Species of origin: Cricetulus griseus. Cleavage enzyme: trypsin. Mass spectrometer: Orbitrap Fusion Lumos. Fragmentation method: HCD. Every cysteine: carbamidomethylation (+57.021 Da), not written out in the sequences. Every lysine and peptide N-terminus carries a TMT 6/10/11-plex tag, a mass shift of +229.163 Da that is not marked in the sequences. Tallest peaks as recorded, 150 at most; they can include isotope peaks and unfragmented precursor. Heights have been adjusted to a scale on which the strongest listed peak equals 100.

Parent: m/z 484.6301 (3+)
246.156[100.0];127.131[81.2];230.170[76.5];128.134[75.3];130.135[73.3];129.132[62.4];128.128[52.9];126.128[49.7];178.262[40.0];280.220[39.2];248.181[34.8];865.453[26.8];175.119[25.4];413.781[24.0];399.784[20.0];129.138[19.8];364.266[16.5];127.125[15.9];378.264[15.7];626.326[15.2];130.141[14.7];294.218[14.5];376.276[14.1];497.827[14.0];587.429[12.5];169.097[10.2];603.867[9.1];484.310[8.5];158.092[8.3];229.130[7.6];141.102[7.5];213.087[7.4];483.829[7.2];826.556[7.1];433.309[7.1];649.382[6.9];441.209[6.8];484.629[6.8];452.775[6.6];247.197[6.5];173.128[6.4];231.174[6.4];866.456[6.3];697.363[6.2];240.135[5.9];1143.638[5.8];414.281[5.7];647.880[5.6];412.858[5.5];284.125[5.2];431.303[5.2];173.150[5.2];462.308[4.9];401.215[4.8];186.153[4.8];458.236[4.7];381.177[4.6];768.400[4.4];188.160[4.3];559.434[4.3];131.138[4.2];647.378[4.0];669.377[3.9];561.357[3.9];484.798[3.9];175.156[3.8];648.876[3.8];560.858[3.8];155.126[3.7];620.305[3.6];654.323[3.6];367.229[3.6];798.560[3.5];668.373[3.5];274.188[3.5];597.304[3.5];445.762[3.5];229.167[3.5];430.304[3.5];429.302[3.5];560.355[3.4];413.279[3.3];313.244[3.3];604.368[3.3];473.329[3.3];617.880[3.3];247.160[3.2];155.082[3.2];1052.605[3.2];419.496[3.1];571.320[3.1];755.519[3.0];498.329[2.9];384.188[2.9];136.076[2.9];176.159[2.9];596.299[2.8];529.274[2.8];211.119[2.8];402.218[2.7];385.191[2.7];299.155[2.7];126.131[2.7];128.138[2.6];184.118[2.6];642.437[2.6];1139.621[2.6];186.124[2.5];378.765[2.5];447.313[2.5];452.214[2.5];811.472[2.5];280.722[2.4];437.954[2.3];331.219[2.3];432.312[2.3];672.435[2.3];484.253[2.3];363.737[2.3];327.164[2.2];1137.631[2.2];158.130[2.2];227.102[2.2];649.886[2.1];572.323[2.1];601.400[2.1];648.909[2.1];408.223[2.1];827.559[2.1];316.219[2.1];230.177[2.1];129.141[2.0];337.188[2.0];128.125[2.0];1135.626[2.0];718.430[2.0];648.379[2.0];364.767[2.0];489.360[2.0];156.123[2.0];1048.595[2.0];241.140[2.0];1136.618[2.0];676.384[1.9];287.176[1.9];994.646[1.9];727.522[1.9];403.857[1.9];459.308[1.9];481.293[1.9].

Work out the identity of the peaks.
m/z 175.119: y1
m/z 246.156: y2
m/z 458.236: y4
m/z 529.274: y5
m/z 626.326: y6
m/z 697.363: y7
m/z 768.400: y8
m/z 865.453: y9
m/z 587.429: b1
m/z 294.218: b1 2+
m/z 755.519: b3
m/z 378.264: b3 2+
m/z 826.556: b4
m/z 413.781: b4 2+
m/z 462.308: b5 2+
m/z 994.646: b6
m/z 497.827: b6 2+
m/z 603.867: b8 2+
m/z 158.092: y1-NH3
m/z 229.130: y2-NH3
m/z 441.209: y4-NH3
m/z 559.434: a1
m/z 727.522: a3
m/z 798.560: a4
m/z 484.629: p 3+
m/z 240.135: int PAA
m/z 284.125: int APD
m/z 337.188: int PAAP
m/z 381.177: int PAPD
m/z 408.223: int PAAPA
m/z 452.214: int PAPDA
m/z 230.170: whole tag
m/z 126.128: reporter ion
m/z 126.131: reporter ion
m/z 127.125: reporter ion
m/z 127.131: reporter ion
m/z 128.125: reporter ion
m/z 128.128: reporter ion
m/z 128.134: reporter ion
m/z 128.138: reporter ion
m/z 129.132: reporter ion
m/z 129.138: reporter ion
m/z 129.141: reporter ion
m/z 130.135: reporter ion
m/z 130.141: reporter ion
m/z 131.138: reporter ion
m/z 231.174: whole tag M+1
m/z 241.140: int PAA M+1
m/z 247.160: y2 M+1
m/z 378.765: b3 2+ M+1
m/z 414.281: b4 2+ M+1
m/z 498.329: b6 2+ M+1
m/z 604.368: b8 2+ M+1
m/z 827.559: b4 M+1
m/z 866.456: y9 M+1

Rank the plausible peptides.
{"KPAAPAPDAR": "99%"}

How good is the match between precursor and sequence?
The mass error is +1.6 ppm, as the calculated m/z is 484.6293.

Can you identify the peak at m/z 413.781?
mz=413.781; ion=b4 2+; description=the first 4 residues (KPAA), charge 2+

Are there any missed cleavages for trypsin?
The peptide contains none.